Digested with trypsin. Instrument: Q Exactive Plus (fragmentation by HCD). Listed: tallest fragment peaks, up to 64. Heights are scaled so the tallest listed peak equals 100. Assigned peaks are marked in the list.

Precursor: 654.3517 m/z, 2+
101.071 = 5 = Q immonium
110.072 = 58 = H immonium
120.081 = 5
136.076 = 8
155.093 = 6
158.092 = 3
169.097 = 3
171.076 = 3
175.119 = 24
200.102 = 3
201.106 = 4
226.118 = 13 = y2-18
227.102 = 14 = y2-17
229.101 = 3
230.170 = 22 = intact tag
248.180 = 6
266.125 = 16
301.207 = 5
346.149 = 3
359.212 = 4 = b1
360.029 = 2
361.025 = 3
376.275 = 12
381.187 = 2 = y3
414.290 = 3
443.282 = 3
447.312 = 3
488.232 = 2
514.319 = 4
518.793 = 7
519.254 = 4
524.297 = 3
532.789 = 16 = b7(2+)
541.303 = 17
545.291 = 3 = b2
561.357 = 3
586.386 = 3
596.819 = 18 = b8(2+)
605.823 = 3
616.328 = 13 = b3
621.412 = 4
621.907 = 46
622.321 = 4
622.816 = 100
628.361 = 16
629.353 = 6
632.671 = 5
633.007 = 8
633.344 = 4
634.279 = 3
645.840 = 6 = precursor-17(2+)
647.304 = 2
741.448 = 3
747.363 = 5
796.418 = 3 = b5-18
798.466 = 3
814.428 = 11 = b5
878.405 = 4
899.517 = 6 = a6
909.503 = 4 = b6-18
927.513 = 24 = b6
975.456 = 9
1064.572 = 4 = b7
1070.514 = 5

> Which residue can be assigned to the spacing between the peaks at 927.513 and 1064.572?
Peak-to-peak difference 137.059; matches histidine (H), residue mass 137.059.

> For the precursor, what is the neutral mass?
A neutral mass of 1306.689 Da follows from (m/z − 1.00728) × 2.

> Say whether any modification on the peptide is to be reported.
Yes, record a TMT 6/10/11-plex tag on the N-terminus.

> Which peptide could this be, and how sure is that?
[TMT6plex]-EWAPTLHQP
Confidence in the match: firm, 99%